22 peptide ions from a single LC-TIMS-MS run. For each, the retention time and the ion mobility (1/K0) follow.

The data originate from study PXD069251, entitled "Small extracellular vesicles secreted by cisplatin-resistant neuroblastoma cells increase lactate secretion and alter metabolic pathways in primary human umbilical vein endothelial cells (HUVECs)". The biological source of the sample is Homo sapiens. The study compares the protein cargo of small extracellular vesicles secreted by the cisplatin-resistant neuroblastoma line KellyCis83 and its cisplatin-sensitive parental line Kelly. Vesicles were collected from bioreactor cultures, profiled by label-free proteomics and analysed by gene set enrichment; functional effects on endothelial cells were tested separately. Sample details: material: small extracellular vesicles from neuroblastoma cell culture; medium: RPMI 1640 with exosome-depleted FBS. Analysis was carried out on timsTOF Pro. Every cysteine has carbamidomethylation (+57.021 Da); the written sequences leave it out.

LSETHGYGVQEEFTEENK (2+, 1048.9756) RT 22.1 min; 1/K0 = 1.142
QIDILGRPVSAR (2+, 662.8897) RT 26.3 min; 1/K0 = 0.970
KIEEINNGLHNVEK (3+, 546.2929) RT 14.8 min; 1/K0 = 0.853
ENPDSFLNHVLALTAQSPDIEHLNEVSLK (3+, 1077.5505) RT 53.8 min; 1/K0 = 1.065
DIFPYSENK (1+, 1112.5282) RT 28.1 min; 1/K0 = 1.203
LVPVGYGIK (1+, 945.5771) RT 26.3 min; 1/K0 = 1.253
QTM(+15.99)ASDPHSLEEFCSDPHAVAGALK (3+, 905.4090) RT 29.5 min; 1/K0 = 1.069
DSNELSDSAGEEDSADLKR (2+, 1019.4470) RT 18.0 min; 1/K0 = 1.121
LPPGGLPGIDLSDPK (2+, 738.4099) RT 38.7 min; 1/K0 = 1.021
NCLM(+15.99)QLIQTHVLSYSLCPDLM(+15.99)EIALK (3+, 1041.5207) RT 53.9 min; 1/K0 = 1.048
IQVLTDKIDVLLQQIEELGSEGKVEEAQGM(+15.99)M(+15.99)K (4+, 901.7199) RT 57.5 min; 1/K0 = 1.055
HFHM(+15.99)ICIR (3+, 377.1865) RT 12.4 min; 1/K0 = 0.746
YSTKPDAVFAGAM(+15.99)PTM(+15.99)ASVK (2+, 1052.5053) RT 24.1 min; 1/K0 = 1.163
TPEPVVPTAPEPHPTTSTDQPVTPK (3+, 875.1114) RT 25.5 min; 1/K0 = 1.025
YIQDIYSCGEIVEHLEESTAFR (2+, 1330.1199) RT 47.5 min; 1/K0 = 1.326
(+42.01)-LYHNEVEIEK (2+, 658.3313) RT 23.2 min; 1/K0 = 0.966
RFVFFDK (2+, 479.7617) RT 27.7 min; 1/K0 = 0.814
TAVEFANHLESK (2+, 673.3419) RT 19.6 min; 1/K0 = 0.969
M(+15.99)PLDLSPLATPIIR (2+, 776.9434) RT 46.3 min; 1/K0 = 1.033
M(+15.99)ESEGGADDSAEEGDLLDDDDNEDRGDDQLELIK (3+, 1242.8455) RT 37.7 min; 1/K0 = 1.052
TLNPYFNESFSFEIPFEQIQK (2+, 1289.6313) RT 56.8 min; 1/K0 = 1.286
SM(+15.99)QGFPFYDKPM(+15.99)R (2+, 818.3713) RT 23.9 min; 1/K0 = 1.030